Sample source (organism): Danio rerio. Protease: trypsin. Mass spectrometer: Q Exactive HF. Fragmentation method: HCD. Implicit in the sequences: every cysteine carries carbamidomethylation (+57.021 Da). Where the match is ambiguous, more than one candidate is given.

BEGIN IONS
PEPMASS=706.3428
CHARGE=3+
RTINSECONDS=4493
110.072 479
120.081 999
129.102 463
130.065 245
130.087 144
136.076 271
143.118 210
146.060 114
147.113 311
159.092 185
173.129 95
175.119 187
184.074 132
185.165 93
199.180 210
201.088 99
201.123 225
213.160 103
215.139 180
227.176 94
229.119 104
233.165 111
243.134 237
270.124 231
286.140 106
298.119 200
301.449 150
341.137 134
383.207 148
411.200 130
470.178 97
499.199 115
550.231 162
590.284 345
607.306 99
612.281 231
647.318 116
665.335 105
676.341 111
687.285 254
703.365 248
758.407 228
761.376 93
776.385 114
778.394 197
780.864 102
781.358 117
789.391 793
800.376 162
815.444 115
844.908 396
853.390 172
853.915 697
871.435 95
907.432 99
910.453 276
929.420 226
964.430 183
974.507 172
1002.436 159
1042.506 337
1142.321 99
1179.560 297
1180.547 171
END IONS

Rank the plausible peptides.
1. (pyro)-QWIEGDLLHLEIHCQDK - 99%

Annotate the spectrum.
H immonium	110.072
y1-H2O	129.102
y1-NH3	130.087
y1	147.113
W immonium	159.092
internal-LL-CO	199.180
internal-DL-CO	201.123
internal-IE-CO	215.139
internal-LL	227.176
internal-DL	229.119
internal-IE	243.134
a2	270.124
internal-GDL	286.140
b2	298.119
a3	383.207
b3	411.200
y4	550.231
y9++	590.284
y15+++	607.306
y5	687.285
y11++	703.365
y13++	789.391
y6	800.376
y14-H2O++	844.908
y14++	853.915
y15++	910.453
y7	929.420
y8	1042.506
y9	1179.560